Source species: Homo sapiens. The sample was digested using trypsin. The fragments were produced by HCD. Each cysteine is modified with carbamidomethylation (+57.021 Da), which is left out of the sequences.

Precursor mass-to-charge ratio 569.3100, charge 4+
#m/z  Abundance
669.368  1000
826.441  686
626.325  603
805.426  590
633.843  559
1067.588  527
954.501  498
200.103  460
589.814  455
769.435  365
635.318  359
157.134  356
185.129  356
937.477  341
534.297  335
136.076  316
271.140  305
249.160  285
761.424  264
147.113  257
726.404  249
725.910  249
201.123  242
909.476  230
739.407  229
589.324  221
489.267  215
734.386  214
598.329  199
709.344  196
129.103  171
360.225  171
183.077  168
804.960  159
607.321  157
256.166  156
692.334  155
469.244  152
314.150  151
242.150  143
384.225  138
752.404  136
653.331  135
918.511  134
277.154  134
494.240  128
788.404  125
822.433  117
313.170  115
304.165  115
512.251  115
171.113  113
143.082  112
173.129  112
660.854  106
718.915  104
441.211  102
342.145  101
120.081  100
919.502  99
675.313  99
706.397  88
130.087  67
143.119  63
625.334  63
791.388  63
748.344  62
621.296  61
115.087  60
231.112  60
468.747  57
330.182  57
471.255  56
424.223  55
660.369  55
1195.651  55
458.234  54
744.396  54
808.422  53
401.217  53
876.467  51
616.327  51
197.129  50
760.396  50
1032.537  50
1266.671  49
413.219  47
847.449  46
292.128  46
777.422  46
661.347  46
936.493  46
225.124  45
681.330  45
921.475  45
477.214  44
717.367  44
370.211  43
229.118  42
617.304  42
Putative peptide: IYQTFVALAAQLQSIHENVK with an M+1 precursor
Assignment confidence: fairly high, 90%
Molecular formula: C104H165N27O30
Intensity explained: 76%
From protein: Nucleoporin p58/p45 (NUP58, Q9BVL2)
Measured neutral mass: 2273.211 Da (M+1 peak)
Residues whose order the peaks leave open: I1-Y2, Q3-F5, N18-V19
Fragment ions: y12++ 669.368, y7+ 826.441, y5+ 626.325, b7-H2O+ 805.426, y11++ 633.843, y9+ 1067.588, y8+ 954.501, internal AQ 200.103, y10-NH3++ 589.814, b5-H2O+ 635.318, internal AL-CO 157.134, internal AL 185.129, y8-NH3+ 937.477, y9++ 534.297, Y immonium 136.076, internal AAQ 271.140, a2+ 249.160, y14++ 761.424, y1+ 147.113, y13++ 725.910, internal SI 201.123, y6+ 739.407, y10-H2O++ 589.324, y4+ 489.267, b6-H2O+ 734.386, y10++ 598.329, y1-H2O+ 129.103, y3+ 360.225, internal ALA 256.166, y8-NH3++ 469.244, internal QL 242.150, internal LAAQ 384.225, b6+ 752.404, b5+ 653.331, b8-H2O+ 918.511, b2+ 277.154, internal IHEN 494.240, internal VA 171.113, internal AA 143.082, internal SI-CO 173.129, y12-NH3++ 660.854, F immonium 120.081, b8-NH3+ 919.502, y1-NH3+ 130.087, internal VA-CO 143.119, y11-NH3++ 625.334, internal AA-CO 115.087, y8-H2O++ 468.747, y4-H2O+ 471.255, y12-H2O++ 660.369, y10+ 1195.651, y7-H2O+ 808.422, y11+ 1266.671, internal YQ 292.128, y8-H2O+ 936.493, y6++ 370.211